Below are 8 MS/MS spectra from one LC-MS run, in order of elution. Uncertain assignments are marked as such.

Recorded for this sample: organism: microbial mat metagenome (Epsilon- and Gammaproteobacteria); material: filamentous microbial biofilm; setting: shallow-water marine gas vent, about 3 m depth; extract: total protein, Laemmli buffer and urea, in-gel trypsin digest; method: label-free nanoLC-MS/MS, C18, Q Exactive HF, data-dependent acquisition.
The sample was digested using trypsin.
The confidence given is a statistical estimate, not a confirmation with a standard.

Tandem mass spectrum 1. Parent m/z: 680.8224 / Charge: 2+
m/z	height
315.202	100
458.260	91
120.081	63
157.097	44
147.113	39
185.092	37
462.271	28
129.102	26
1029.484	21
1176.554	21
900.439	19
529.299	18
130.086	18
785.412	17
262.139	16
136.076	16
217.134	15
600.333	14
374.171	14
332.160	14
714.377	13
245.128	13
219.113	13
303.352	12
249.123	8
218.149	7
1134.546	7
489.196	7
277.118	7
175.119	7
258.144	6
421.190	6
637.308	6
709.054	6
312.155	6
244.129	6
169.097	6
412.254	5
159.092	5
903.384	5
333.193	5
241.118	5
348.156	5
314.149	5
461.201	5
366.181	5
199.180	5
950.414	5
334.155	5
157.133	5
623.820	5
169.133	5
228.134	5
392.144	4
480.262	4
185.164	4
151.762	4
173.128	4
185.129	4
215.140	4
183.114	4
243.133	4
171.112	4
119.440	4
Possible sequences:
1. SPFEDANAAPVS[Formyl]K | fairly confident
Annotated peaks: 120.081 [imm. F] | 129.102 [y1-H2O] | 130.086 [y1-NH3] | 147.113 [y1] | 157.097 [a2] | 169.097 [int. AP] | 185.092 [b2] | 217.134 [int. PF-CO] | 244.129 [y2-H2O] | 245.128 [int. PF] | 249.123 [int. FE-CO] | 262.139 [y2] | 277.118 [int. FE] | 312.155 [int. PVS[Formyl]] | 314.149 [b3-H2O] | 332.160 [b3] | 374.171 [int. PFE] | 392.144 [int. FED] | 458.260 [y4] | 461.201 [b4] | 489.196 [int. PFED] | 529.299 [y5] | 600.333 [y6] | 637.308 [y12++] | 714.377 [y7] | 785.412 [y8] | 900.439 [y9] | 903.384 [b9] | 1029.484 [y10] | 1176.554 [y11]

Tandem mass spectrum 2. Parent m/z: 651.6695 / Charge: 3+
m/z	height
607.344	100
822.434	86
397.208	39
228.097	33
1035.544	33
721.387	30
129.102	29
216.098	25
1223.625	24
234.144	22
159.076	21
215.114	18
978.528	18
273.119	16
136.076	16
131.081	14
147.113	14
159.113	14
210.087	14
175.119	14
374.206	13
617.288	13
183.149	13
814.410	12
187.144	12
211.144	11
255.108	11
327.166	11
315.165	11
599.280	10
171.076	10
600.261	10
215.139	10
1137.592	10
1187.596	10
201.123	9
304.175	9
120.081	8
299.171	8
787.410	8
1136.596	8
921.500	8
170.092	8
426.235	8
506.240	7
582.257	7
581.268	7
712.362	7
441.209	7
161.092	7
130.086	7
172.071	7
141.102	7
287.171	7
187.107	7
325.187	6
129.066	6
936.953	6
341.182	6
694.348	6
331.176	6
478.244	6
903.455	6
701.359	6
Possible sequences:
1. ASSVGNTVSSGGVQNPIYSK via the M+1 peak | fairly confident
Annotated peaks: 129.102 [y1-H2O] | 130.086 [y1-NH3] | 131.081 [a2] | 136.076 [imm. Y] | 147.113 [y1] | 159.076 [b2] | 228.097 [b3-H2O] | 234.144 [y2] | 255.108 [int. GNT-H2O] | 273.119 [int. GNT] | 304.175 [y5++] | 315.165 [int. NTV] | 325.187 [int. NPI] | 327.166 [b4-H2O] | 374.206 [int. PIY] | 397.208 [y3] | 599.280 [b7-H2O] | 600.261 [b7-NH3] | 607.344 [y5] | 617.288 [b7] | 721.387 [y6]

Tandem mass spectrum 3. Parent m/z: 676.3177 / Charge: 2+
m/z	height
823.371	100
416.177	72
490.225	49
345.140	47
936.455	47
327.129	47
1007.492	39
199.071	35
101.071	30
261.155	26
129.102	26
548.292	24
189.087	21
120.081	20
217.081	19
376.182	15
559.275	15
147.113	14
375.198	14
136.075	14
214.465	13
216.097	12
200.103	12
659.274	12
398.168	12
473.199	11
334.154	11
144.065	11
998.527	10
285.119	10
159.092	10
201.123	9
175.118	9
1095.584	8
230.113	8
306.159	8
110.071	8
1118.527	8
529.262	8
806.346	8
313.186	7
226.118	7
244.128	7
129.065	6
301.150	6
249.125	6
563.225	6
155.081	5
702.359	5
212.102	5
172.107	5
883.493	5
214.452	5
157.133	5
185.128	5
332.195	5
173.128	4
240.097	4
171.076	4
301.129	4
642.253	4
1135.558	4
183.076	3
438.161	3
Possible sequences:
1. DTQAIFWNN[Deamidated]NK | leaning
2. DTQAIFWN[Deamidated]NNK | doubtful
Annotated peaks for the first candidate: 101.071 [imm. Q] | 120.081 [imm. F] | 129.102 [y1-H2O] | 147.113 [y1] | 157.133 [int. AI-CO] | 159.092 [imm. W] | 172.107 [int. QA-CO] | 185.128 [int. AI] | 189.087 [a2] | 199.071 [b2-H2O] | 200.103 [int. QA] | 212.102 [int. TQ-H2O] | 217.081 [b2] | 230.113 [int. TQ] | 244.128 [y2-NH3] | 261.155 [y2] | 301.129 [int. WN] | 301.150 [int. TQA] | 306.159 [int. FW-CO] | 313.186 [int. QAI] | 327.129 [b3-H2O] | 332.195 [int. AIF] | 334.154 [int. FW] | 345.140 [b3] | 376.182 [y3] | 398.168 [b4-H2O] | 416.177 [b4] | 473.199 [y4-NH3] | 490.225 [y4] | 529.262 [b5] | 563.225 [int. FWNN[Deamidated]] | 659.274 [y5-NH3] | 806.346 [y6-NH3] | 823.371 [y6] | 936.455 [y7] | 1007.492 [y8] | 1118.527 [y9-NH3] | 1135.558 [y9]

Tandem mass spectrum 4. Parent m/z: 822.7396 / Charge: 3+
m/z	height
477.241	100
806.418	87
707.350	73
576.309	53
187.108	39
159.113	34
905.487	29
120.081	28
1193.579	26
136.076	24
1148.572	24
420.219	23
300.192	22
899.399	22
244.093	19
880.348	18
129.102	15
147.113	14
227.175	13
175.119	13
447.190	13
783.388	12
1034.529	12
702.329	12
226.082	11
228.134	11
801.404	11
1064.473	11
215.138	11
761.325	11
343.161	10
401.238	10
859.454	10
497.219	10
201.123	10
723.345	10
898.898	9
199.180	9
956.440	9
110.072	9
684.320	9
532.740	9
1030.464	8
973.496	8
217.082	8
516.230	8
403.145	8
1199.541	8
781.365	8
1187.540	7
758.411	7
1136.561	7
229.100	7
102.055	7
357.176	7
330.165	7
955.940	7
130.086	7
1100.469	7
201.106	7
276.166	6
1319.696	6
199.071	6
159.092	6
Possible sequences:
1. SVLADADVTTSEIN[Deamidated]EIVMVGGSTR via the M+1 peak | fairly confident
Annotated peaks: 102.055 [imm. E] | 159.113 [a2] | 175.119 [y1] | 187.108 [b2] | 199.071 [int. SE-H2O] | 201.123 [int. VT] | 217.082 [int. SE] | 276.166 [y2] | 300.192 [b3] | 330.165 [int. SEI] | 420.219 [y4] | 477.241 [y5] | 576.309 [y6] | 707.350 [y7] | 806.418 [y8]

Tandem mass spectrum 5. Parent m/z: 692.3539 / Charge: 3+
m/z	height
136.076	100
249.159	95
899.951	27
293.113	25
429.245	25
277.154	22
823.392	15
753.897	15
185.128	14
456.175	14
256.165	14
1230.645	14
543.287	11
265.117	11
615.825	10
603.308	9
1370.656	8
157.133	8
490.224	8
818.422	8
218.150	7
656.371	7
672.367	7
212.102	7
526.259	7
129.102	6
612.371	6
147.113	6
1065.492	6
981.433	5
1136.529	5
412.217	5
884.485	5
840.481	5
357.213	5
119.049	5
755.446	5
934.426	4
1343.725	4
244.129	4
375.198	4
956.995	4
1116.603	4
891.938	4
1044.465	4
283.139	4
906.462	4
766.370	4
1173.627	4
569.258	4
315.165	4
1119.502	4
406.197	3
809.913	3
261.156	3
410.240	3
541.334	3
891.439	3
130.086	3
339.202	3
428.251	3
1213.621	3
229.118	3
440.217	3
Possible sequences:
1. YIYEYLGGPIEVINPNAK with a sodium ion in place of a proton (+21.982 Da); the site is not settled | fairly confident
Annotated peaks: 129.102 [y1-H2O] | 130.086 [y1-NH3] | 136.076 [imm. Y] | 147.113 [y1] | 212.102 [int. NP] | 218.150 [y2] | 249.159 [a2] | 265.117 [int. IE[Cation:Na]] | 277.154 [b2] | 283.139 [int. PNA] | 293.113 [int. YE] | 315.165 [y3-NH3] | 406.197 [int. IYE] | 412.217 [a3] | 429.245 [y4] | 440.217 [b3] | 456.175 [int. YEY] | 526.259 [y5-NH3] | 543.287 [y5] | 569.258 [b4] | 615.825 [y12++] | 656.371 [y6] | 672.367 [y13++] | 753.897 [y14++] | 755.446 [y7] | 809.913 [y15-NH3++] | 818.422 [y15++] | 891.439 [y16-NH3++] | 891.938 [y16-NH3++ isotope] | 899.951 [y16++] | 906.462 [y8] | 1116.603 [y10] | 1173.627 [y11] | 1213.621 [y12-NH3] | 1230.645 [y12] | 1343.725 [y13]

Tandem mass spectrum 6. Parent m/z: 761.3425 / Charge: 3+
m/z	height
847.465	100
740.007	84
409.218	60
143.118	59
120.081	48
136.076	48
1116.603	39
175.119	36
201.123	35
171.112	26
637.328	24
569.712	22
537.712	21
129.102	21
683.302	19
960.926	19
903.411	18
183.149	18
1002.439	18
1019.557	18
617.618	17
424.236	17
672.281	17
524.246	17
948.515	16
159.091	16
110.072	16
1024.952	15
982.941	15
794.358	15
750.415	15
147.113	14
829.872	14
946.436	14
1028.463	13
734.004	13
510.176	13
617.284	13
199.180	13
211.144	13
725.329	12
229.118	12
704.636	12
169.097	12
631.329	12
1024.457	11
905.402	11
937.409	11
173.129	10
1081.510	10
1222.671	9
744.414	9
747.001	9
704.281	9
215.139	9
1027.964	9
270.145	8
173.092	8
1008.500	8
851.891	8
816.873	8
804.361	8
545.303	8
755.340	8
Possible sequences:
1. GLM[Oxidation]DFAAENFPSTPLLDYAR with a calcium ion in place of two protons (+37.947 Da) (unlocalised) | fairly confident
Annotated peaks: 120.081 [imm. F] | 136.076 [imm. Y] | 143.118 [a2] | 171.112 [b2] | 175.119 [y1] | 183.149 [int. PL-CO] | 201.123 [int. LD-CO] | 211.144 [int. PL] | 229.118 [int. LD] | 409.218 [y3] | 424.236 [y7++] | 524.246 [y4] | 631.329 [y11-H2O++] | 637.328 [y5] | 704.636 [y18+++] | 740.007 [precursor-CH4SO+++] | 750.415 [y6] | 755.340 [precursor-H2O+++] | 847.465 [y7] | 851.891 [y15++] | 948.515 [y8] | 982.941 [y17++]

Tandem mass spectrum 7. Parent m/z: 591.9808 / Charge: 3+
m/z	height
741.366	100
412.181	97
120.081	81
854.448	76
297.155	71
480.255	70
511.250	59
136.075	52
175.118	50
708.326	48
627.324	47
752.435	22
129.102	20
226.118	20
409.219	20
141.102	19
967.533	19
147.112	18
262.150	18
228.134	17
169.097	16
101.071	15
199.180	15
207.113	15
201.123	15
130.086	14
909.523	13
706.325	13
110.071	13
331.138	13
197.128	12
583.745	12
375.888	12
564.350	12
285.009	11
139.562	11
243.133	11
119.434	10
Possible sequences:
1. [Delta:H(2)C(2)]-AAQPQADVLLNFASFR | fairly confident
Annotated peaks: 101.071 [imm. Q] | 120.081 [imm. F] | 141.102 [a2] | 169.097 [b2] | 175.118 [y1] | 226.118 [int. QP] | 228.134 [int. LN] | 297.155 [b3] | 409.219 [y3] | 412.181 [int. PQAD] | 480.255 [y4] | 511.250 [int. PQADV] | 627.324 [y5] | 708.326 [b7] | 741.366 [y6] | 854.448 [y7] | 967.533 [y8]

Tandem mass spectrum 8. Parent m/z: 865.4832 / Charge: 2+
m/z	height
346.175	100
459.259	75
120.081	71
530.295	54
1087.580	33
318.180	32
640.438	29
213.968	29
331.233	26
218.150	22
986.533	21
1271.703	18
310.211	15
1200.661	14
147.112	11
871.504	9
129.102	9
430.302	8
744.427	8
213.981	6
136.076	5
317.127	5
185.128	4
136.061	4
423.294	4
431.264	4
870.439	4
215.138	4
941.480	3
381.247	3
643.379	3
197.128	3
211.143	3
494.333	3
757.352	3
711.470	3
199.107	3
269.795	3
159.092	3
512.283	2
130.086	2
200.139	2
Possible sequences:
1. [Formyl]-IGFIALTDC[Carbamidomethyl]APLVIAK | fairly confident
Annotated peaks: 120.081 [imm. F] | 129.102 [y1-H2O] | 130.086 [y1-NH3] | 147.112 [y1] | 185.128 [int. IA] | 197.128 [int. LT-H2O] | 199.107 [b2] | 200.139 [y2-H2O] | 211.143 [int. PL] | 215.138 [int. LT] | 218.150 [y2] | 310.211 [int. PLV] | 318.180 [a3] | 331.233 [y3] | 346.175 [b3] | 381.247 [int. APLV] | 423.294 [int. PLVI] | 430.302 [y4] | 431.264 [a4] | 459.259 [b4] | 494.333 [int. PLVIA] | 512.283 [b5-H2O] | 530.295 [b5] | 640.438 [y6] | 643.379 [b6] | 711.470 [y7] | 744.427 [b7] | 871.504 [y8] | 986.533 [y9] | 1087.580 [y10] | 1200.661 [y11] | 1271.703 [y12]